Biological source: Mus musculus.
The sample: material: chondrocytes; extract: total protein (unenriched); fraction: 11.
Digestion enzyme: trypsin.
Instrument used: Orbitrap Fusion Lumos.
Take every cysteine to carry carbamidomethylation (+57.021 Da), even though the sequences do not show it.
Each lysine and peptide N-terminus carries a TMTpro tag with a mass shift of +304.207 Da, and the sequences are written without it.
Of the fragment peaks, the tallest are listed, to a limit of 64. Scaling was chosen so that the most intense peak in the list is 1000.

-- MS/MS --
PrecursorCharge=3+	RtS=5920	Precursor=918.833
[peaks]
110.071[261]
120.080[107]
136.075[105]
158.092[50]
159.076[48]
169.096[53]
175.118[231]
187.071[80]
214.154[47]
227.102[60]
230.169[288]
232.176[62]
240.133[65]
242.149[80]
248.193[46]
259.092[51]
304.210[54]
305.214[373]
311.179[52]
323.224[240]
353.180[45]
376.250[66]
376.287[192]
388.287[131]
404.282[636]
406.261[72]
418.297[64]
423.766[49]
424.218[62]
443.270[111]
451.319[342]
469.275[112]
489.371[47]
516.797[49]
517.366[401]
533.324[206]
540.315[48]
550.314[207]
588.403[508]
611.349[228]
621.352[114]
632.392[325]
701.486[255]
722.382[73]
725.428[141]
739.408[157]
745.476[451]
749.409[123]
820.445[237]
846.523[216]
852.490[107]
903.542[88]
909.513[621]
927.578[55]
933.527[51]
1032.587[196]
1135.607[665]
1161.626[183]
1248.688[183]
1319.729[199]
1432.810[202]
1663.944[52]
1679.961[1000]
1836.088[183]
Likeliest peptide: VEVITGEEAESNVLQIQCK [very strong]
Elemental formula: C106[13C]14H202N26[15N]4O40S
Monoisotopic mass: 2753.4766 Da
Bonds covered: 12 of 18
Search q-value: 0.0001
From protein: Ran-binding protein 3 (Ranbp3, Q9CT10)
Species: Mus musculus
Observed mass: 2753.477 Da
Order taken from the database: A9-Q15
Interpreted peaks:
| m/z | ion |
|---|---|
| 451.32 | y1 +K |
| 611.35 | y2 +C |
| 739.41 | y3 +Q |
| 852.49 | y4 +I |
| 404.28 | b1 +V |
| 533.32 | b2 +E |
| 632.39 | b3 +V |
| 745.48 | b4 +I |
| 846.52 | b5 +T |
| 903.54 | b6 +G |
| 1032.59 | b7 +E |
| 1161.63 | b8 +E |
| 722.38 | y3-NH3 |
| 376.29 | a1 |
| 305.21 | whole tag |